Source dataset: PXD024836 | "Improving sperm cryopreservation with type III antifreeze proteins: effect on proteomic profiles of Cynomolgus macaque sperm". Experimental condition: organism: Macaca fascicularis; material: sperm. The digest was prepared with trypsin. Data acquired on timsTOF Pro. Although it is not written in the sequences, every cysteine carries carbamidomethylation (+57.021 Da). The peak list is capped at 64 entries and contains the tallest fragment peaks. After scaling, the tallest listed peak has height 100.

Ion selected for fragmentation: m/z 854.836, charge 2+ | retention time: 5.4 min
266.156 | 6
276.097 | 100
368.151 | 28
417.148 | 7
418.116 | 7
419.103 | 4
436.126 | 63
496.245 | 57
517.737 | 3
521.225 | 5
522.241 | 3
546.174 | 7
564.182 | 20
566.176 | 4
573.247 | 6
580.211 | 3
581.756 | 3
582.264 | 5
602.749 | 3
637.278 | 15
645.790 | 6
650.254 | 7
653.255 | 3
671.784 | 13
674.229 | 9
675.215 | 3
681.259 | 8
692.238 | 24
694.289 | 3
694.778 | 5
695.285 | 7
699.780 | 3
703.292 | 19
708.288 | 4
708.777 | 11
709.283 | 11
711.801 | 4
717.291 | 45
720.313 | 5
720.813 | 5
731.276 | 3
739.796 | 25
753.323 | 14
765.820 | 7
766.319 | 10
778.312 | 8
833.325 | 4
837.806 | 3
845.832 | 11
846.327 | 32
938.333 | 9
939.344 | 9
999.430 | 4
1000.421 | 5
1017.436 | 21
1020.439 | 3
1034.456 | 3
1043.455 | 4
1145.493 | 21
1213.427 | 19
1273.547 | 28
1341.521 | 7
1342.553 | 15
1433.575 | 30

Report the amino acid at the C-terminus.
It is cysteine (C).

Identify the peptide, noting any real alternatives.
- TEHKPCTYQQCPC [secure]

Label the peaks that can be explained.
y2 at 276.097, y3 at 436.126, y4 at 564.182, y5 at 692.238, y9 at 1213.427, y10 at 1341.521, y11^2 at 739.796, b3 at 368.151, b4 at 496.245, b6 at 753.323, b8 at 1017.436, b9 at 1145.493, b9^2 at 573.247, b10 at 1273.547, b10^2 at 637.278, b11 at 1433.575, b11^2 at 717.291, b12^2 at 765.820, y3-H2O at 418.116, y4-H2O at 546.174, y5-NH3 at 675.215, y7-H2O at 938.333, y11-NH3^2 at 731.276, b8-H2O at 999.430, b11-H2O^2 at 708.288, b11-NH3^2 at 708.777, prec-H2O^2 at 845.832, prec-NH3^2 at 846.327, int(HK) at 266.156, int(QQC) at 417.148, int(TYQQ) at 521.225, int(YQQC) at 580.211, int(PCTYQ) at 650.254, int(PCTYQQ) at 778.312, b11-NH3^2+i at 709.283, b12^2+i at 766.319, y7-H2O+i at 939.344

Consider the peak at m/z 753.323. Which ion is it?
The ion observed at m/z 753.323 is b6. It represents the first 6 residues (TEHKPC), charge 1+.

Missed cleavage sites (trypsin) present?
No.